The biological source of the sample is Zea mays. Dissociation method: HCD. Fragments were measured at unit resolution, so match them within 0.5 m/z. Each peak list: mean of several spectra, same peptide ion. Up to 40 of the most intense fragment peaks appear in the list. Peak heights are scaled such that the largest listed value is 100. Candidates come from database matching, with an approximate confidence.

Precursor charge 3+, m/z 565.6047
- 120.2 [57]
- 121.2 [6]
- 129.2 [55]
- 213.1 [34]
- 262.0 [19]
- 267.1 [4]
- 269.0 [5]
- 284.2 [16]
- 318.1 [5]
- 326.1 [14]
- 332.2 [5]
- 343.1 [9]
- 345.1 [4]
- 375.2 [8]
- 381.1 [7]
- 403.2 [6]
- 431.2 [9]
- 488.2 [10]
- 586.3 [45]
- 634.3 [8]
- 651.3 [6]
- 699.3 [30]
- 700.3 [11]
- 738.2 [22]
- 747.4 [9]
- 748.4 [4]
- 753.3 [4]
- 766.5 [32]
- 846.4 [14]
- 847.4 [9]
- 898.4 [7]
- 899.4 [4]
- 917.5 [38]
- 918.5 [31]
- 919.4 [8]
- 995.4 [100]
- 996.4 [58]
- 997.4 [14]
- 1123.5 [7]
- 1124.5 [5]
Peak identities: immonium F at 120.2, b4++ at 213.1, y5++ at 326.1, y3 at 375.2, y4 at 488.2, y5-NH3 at 634.3, y5 at 651.3, y12++ or y6 at 738.2, y13++ at 766.5, y7 at 898.4, y7 M+1 at 899.4, y8 at 995.4, y8 M+1 at 996.4, y9 at 1123.5, y9 M+1 at 1124.5
Hits: {"YGGFFKPC[Carbamidomethyl]SYLAER": "99%"}
Modifications: carbamidomethylation on C8 | Theoretical neutral mass: 1693.7923 Da | Explained intensity: 51% | Cleavages seen: 8 of 13 | Residues whose order the peaks leave open: G2-F4, C8-S9, A12-R14